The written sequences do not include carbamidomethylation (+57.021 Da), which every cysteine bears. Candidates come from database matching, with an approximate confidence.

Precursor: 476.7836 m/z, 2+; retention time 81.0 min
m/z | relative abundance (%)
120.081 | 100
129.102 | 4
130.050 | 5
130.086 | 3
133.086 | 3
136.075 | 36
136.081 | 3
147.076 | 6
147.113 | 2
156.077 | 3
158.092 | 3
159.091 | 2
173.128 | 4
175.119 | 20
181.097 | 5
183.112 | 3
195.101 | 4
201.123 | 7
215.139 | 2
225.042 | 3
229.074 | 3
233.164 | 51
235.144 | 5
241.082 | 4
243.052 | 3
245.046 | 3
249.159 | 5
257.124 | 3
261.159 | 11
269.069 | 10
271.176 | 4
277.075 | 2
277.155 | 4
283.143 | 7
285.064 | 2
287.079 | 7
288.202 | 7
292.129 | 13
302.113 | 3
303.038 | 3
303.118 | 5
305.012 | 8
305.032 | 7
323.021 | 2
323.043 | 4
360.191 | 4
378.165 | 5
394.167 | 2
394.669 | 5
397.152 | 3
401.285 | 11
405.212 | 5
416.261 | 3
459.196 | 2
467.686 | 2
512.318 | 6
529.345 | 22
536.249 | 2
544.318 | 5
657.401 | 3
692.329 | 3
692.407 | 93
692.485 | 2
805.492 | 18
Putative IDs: {"FLYQILR": "almost certain, 99%"}
Monoisotopic mass: 951.5542 Da
Precursor mass error: -1.6 ppm
Intensity explained: 69%
Bond coverage: 6 of 6
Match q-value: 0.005
Observed mass: 951.553 Da
Specificity: one end was not made by the enzyme
Residues the ladder does not order: none
Ions assigned:
175.12,y1+
288.20,y2+
401.29,y3+
529.35,y4+
692.41,y5+
805.49,y6+
261.16,b2+
158.09,y1-NH3+
271.18,y2-NH3+
512.32,y4-NH3+
233.16,a2+
249.16,int(LY-CO)
277.16,int(LY)
292.13,int(YQ)
405.21,int(LYQ)
120.08,immonium F
136.08,immonium Y

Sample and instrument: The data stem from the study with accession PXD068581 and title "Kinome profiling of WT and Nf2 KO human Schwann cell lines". Source organism: Homo sapiens. The sample: strain: hTERT ipn02.3 2lambda Schwann cell line; material: cultured Schwann cells; genotype: NF2 knockout; clone: NF2 knockout clone 3; medium: DMEM with 10% fetal bovine serum; extract: multiplexed kinase inhibitor bead (MIB) enrichment. Enzymatic digestion was performed using trypsin. Precursors were fragmented using HCD; instrument: Q Exactive HF.